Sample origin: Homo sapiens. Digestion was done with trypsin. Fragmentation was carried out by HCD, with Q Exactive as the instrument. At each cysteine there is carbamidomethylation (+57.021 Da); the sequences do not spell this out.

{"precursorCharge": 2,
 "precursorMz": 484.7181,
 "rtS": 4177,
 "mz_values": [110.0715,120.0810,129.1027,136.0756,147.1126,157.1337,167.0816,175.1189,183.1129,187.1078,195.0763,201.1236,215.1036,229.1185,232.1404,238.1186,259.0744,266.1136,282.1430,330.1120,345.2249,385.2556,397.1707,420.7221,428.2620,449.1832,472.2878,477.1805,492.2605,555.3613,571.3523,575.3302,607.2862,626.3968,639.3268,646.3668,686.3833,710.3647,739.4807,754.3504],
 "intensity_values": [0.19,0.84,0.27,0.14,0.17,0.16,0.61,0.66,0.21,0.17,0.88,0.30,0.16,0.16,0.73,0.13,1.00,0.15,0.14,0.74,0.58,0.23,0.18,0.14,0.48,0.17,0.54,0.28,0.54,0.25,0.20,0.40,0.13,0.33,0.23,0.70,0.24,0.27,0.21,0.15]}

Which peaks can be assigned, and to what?
imm F	120.0810
y1	175.1189
b2-CH4SO	195.0763
y2	232.1404
y4-NH3++	238.1186
b2	259.0744
b3-CH4SO	266.1136
b3	330.1120
y3	345.2249
y4-CH4SO	428.2620
a4	449.1832
b4	477.1805
y4	492.2605
y5-CH4SO	575.3302
y5	639.3268
y6-CH4SO	646.3668
y6	710.3647

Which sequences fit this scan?
(pyro)-QM(ox)AFM(ox)LGR, very strong, 99%

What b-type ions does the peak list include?
b2, b3 and b4.

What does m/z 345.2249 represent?
Ion: y3. m/z: 345.2249. Corresponds to the last 3 residues (LGR), charge 1+.